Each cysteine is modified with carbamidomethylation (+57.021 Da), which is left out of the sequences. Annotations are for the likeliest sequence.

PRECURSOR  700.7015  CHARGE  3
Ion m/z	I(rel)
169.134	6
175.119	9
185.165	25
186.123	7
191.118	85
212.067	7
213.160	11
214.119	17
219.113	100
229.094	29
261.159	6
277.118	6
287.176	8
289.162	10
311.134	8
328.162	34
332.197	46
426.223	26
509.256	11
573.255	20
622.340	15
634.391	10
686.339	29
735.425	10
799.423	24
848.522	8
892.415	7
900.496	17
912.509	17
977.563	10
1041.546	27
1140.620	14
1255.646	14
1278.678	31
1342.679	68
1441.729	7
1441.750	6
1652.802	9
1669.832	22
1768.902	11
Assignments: {"y1": 175.119, "internal-LV-CO": 185.165, "internal-VN-CO": 186.123, "a2": 191.118, "internal-LV": 213.160, "internal-VN": 214.119, "b2": 219.113, "internal-NN": 229.094, "internal-FL": 261.159, "y2": 289.162, "internal-VNN": 328.162, "b3": 332.197, "y3": 426.223, "y4-CH4SO": 509.256, "y4": 573.255, "y5-CH4SO": 622.340, "y5": 686.339, "y6-CH4SO": 735.425, "y6": 799.423, "y7": 912.509, "y8": 1041.546, "y9": 1140.620, "y10": 1255.646, "y11-CH4SO": 1278.678, "y11": 1342.679, "y12": 1441.750, "y14-NH3": 1652.802, "y14": 1669.832, "y15": 1768.902}
Likeliest peptide: AFLVNNVSDVELLLM[Oxidation]HNR, probability 99%
PTMs: oxidation on M15; Molecular formula: C92H150N26O28S; Calculated mass: 2099.0834 Da; Share of listed intensity explained: 89%; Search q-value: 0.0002; Observed mass: 2099.083 Da

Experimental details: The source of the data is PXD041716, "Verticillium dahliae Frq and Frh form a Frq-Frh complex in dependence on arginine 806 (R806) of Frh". This sample is of Verticillium dahliae JR2 origin. Conditions of this sample: strain: JR2; material: mycelium; medium: simulated xylem medium; time: 2 days; extract: GFP pull-down eluate. Proteins were cut into peptides with trypsin. Spectrometer: Q Exactive HF. Multiply charged fragments may be listed at their singly charged m/z, since the data were charge-deconvoluted.